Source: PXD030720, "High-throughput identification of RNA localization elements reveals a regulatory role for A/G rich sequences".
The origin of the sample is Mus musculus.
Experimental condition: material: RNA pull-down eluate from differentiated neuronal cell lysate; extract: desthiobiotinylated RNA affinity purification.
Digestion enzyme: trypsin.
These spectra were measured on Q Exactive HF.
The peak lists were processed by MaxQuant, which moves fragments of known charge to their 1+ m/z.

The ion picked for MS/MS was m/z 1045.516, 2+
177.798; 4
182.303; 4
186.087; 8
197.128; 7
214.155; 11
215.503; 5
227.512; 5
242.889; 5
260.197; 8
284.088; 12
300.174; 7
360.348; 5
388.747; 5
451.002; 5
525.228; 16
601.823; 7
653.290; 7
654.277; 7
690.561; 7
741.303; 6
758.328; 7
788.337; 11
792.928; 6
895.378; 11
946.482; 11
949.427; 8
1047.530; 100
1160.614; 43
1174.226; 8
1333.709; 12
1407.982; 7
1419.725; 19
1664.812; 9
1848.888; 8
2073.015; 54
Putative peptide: QLGQDESTAITSEQNDILK (confidence 0.90)
Modifications: none; Molecular formula: C86H144N24O36; Monoisotopic mass: 2089.0175 Da; Share of listed intensity explained: 55%; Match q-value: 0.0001; Organism: Mus musculus
Explained peaks: int. GQ 186.087; a2 214.155; y2 260.197; b5-NH3 525.228; b6-H2O 653.290; b6-NH3 654.277; b7-NH3 741.303; b7 758.328; y8 946.482; y9 1047.530; y10 1160.614; y13 1419.725; y17 1848.888